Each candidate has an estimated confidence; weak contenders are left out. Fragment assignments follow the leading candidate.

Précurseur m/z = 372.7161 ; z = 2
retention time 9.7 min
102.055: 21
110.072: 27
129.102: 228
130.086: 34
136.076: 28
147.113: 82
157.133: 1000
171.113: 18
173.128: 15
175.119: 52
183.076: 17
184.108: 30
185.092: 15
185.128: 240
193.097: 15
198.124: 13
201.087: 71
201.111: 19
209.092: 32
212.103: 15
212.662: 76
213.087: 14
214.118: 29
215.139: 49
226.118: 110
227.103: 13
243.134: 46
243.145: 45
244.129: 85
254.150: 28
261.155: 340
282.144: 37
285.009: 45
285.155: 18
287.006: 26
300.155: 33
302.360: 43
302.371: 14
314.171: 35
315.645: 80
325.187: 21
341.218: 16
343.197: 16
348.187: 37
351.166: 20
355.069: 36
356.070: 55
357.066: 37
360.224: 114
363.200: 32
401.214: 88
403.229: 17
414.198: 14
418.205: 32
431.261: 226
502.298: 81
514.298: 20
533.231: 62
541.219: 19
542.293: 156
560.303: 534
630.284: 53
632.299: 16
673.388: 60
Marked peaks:
* 157.13 = a2
* 560.30 = y5
* 261.16 = y2
* 185.13 = b2
* 129.10 = y1-H2O
* 431.26 = y4
* 542.29 = y5-H2O
* 360.22 = y3
* 244.13 = y2-NH3
* 147.11 = y1
* 201.09 = EA internal
* 673.39 = y6
* 215.14 = LE-CO internal
* 243.13 = LE internal
* 243.15 = y2-H2O
* 282.14 = EAV-H2O internal
* 314.17 = b3
* 130.09 = y1-NH3
* 300.16 = EAV internal
* 214.12 = VN internal
* 102.06 = Imm-E
* 285.16 = AVN internal
* 171.11 = AV internal
* 183.08 = EA-H2O internal
* 343.20 = y3-NH3
* 414.20 = EAVN internal
Best candidate: ALEAVNK
P(correct): 99%
Theoretical neutral mass: 743.4178 Da | Error: -0.1 ppm | Share of listed intensity explained: 72% | Bonds covered: 6 of 6 | Neutral mass: 743.418 Da | Termini: one end was not made by the enzyme | Residues whose order the peaks leave open: none

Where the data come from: The analysed material came from Legionella pneumophila. The study asks how transmembrane-domain effectors of Legionella pneumophila are secreted by the type IVb (Dot/Icm) secretion system. Bacterial crude membranes were separated on a sucrose density gradient into 12 fractions, and fractions were analysed by in-gel digestion and LC-MS/MS to profile effector localisation. Some inner membrane samples were urea-extracted before analysis. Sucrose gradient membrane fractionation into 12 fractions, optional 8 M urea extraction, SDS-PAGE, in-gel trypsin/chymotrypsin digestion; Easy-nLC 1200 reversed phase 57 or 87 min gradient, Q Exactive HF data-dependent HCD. Protein digestion was performed with trypsin. For these spectra the fragmentation method was HCD.